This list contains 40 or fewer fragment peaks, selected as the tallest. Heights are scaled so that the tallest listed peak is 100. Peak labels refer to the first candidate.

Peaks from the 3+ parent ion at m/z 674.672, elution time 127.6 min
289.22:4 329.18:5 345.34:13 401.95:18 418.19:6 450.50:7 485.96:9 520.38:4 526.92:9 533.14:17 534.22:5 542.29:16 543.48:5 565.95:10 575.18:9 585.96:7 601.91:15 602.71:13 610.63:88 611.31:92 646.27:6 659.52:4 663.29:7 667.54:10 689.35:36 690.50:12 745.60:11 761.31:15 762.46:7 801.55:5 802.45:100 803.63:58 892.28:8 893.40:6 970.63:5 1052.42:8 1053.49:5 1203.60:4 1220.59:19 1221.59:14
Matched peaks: 289.22 y_2, 418.19 y_3, 533.14 y_4, 646.27 y_5, 761.31 y_6, 892.28 y_7, 1052.42 y_8, 526.92 y_8^2, 1220.59 y_10, 610.63 y_10^2, 667.54 y_11^2, 542.29 b_3, 689.35 b_4, 345.34 b_4^2, 802.45 b_5, 401.95 b_5^2, 970.63 b_7, 485.96 b_7^2, 565.95 b_8^2, 745.60 b_11^2, 601.91 y_10-H2O^2, 534.22 y_4 isotope, 543.48 b_3 isotope, 690.50 b_4 isotope, 762.46 y_6 isotope, 803.63 b_5 isotope, 1053.49 y_8 isotope, 1221.59 y_10 isotope
Sequences that fit:
1. (+229.16)-AQIFLPAC(+57.02)MDLDENR	99%
Elemental formula: C84[13C]4H141N22[15N]O27S2 | Calculated mass: 2020.9913 Da | Intensity explained: 76% | Backbone bonds with an ion: 10 of 14 | From protein: Acyl-CoA synthetase (PAPYR_4350, A0ABQ8UNM6) | Position in protein: 172-186 | Neutral mass: 2020.994 Da | Residues whose order the peaks leave open: A1-I3, P6-A7, N14-R15

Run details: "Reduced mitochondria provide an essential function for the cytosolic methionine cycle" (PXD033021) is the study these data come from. Taxonomy: Paratrimastix pyriformis. Recorded for this sample: material: cells; tmt channels: differential centrifugation subcellular fractions (LOPIT). Protease for the digest: trypsin. The mass spectrometer used was Orbitrap Fusion, with CID as the fragmentation method. Fragment masses are of low resolution, good to about 0.5 m/z.